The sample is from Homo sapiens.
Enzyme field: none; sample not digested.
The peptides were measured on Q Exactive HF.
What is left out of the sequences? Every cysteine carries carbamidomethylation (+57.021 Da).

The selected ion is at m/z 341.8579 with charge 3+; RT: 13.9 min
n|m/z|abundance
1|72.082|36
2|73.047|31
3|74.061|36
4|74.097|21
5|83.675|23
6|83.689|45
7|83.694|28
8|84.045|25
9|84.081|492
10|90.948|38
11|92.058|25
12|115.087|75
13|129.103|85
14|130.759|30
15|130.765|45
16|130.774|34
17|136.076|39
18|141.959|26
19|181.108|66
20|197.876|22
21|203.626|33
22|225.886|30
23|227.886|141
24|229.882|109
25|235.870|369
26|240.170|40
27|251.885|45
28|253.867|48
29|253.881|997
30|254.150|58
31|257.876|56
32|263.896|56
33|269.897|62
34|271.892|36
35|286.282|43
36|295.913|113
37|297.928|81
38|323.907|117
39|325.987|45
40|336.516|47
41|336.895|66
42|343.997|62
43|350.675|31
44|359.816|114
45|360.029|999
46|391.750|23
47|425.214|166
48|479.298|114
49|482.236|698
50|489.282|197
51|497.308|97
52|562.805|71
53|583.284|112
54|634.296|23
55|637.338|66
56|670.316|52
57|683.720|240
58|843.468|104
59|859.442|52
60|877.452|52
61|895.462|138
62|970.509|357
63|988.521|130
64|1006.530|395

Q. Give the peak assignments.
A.
482.24: y4
84.08: immonium K-NH3
425.21: y3
895.46: y8
583.28: y5
129.10: b2²⁺
877.45: y8-H2O
670.32: y6
240.17: b2-NH3
136.08: immonium Y
74.06: immonium T

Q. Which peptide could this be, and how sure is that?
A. KKPSTGSRY, 99%

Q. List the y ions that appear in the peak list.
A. y3, y4, y5, y6 and y8.

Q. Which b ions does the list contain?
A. b2.